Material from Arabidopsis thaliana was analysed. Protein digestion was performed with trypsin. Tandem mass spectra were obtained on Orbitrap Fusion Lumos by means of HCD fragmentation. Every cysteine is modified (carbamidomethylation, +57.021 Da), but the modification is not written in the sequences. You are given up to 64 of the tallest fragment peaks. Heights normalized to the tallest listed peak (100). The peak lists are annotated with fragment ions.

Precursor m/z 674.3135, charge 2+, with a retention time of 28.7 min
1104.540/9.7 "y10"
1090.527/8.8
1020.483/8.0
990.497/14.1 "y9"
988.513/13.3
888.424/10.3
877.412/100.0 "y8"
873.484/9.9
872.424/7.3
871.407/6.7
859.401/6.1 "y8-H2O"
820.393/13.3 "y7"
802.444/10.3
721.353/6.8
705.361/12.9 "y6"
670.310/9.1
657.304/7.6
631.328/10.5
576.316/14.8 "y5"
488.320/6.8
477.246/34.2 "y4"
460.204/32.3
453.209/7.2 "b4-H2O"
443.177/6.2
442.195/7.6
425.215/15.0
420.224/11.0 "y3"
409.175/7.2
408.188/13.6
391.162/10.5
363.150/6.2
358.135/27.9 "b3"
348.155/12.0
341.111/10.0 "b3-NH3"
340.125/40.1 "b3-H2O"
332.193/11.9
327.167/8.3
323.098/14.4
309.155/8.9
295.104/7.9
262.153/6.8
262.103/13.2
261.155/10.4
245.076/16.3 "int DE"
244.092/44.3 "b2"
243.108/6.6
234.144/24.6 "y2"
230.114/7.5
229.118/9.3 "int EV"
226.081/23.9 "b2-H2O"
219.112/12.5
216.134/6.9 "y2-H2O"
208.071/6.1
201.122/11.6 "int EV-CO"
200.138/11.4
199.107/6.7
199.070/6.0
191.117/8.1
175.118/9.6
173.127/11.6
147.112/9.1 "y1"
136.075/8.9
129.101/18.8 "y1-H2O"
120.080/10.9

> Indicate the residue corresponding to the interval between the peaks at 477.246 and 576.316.
Here the gap is 99.070, a match for valine (V) with its residue mass of 99.068.

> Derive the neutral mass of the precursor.
Neutral mass: 1346.612 Da; formula: (m/z − 1.00728) × 2.

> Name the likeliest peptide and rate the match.
  ENNIGDEVGWSK	99%

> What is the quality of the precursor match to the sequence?
By calculation the m/z is 674.3124, which means an error of +1.6 ppm.

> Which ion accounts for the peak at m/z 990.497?
Peak m/z 990.497 -> y9: the last 9 residues (IGDEVGWSK), charge 1+.